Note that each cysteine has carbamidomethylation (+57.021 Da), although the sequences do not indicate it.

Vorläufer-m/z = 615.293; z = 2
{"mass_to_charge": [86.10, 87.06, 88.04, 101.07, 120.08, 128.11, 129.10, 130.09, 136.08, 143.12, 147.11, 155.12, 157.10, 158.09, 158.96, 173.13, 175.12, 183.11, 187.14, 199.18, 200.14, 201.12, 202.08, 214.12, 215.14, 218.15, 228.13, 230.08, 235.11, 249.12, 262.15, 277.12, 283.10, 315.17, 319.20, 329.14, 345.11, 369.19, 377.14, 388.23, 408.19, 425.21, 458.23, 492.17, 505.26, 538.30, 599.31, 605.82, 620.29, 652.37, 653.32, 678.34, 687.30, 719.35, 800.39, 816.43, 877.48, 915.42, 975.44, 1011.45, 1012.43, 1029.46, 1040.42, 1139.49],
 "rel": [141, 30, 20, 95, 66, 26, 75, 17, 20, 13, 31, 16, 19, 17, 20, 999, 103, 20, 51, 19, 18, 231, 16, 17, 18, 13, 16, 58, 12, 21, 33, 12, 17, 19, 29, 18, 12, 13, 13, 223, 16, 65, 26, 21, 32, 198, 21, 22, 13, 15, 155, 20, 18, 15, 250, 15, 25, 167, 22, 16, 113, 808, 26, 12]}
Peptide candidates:
  TVNDFDLYSR [0.99]
Chemical formula: C54H80N14O19
Theoretical neutral mass: 1228.5724 Da
Bonds covered: 8 of 9
Observed mass: 1228.571 Da
Residues whose order the peaks leave open: T1-V2
Marked peaks: y1 175.12, y2 262.15, y3 425.21, y4 538.30, y5 653.32, y6 800.39, y7 915.42, y8 1029.46, b2 201.12, b3 315.17, y1-17 158.09, y3-17 408.19, y8-18 1011.45, y8-17 1012.43, b2-18 183.11, a2 173.13, internal-ND-28 202.08, internal-VN 214.12, internal-ND 230.08, internal-VND 329.14, internal-NDF 377.14, internal-NDFD 492.17, imm L/I 86.10, imm N 87.06, imm D 88.04, imm F 120.08, imm Y 136.08

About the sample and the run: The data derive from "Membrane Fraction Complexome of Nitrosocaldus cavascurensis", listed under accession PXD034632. Taxonomy: Candidatus Nitrosocaldus cavascurensis. Experimental condition: material: cell membrane fraction; medium: freshwater medium with 1 mM ammonium chloride and 1 mM pyruvate; setting: bioreactor batch culture at 68 °C, pH 7.0; extract: n-dodecyl-beta-D-maltoside solubilized membrane proteins, blue-native PAGE gel bands. Cleavage enzyme: trypsin. Run on Q Exactive HF. The peak lists were processed by MaxQuant, which moves fragments of known charge to their 1+ m/z.